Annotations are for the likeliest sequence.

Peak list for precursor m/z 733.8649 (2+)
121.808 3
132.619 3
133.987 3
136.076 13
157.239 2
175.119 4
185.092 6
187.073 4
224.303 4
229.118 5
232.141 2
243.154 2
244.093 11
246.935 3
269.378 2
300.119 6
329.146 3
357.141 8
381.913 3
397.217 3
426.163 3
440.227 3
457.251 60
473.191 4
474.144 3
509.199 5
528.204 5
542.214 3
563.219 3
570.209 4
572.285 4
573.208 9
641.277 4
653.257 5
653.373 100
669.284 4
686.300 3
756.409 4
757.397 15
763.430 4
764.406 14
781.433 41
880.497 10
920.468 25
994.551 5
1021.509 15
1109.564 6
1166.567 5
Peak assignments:
175.12  y1 +R
232.14  y2 +G
457.25  y4 +PQ
653.37  y6 +PV
781.43  y7 +Q
880.50  y8 +V
994.55  y9 +N
1109.56  y10 +D
229.12  b2 +ID
473.19  b4 +ED
686.30  b6 +NV
440.23  y4-NH3
764.41  y7-NH3
570.21  b5-NH3
329.15  DNV internal
474.14  DEDN internal
Ranked matches:
1) IDEDNVQPVPQGR (confidence 99%)
Modifications: none | Chemical formula: C61H99N19O23 | Mass error: -0.6 ppm | Intensity explained: 59% | Observed mass: 1465.715 Da

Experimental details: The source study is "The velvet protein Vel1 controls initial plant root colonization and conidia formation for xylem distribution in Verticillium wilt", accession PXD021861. Source organism: Verticillium dahliae JR2. Conditions of this sample: strain: JR2; material: mycelium; medium: potato dextrose medium; time: 72 h growth; extract: GFP-Trap affinity pull-down. Protein cleavage by trypsin. The mass spectrometer was Q Exactive HF. Note that fragments of known charge are reported as if singly charged.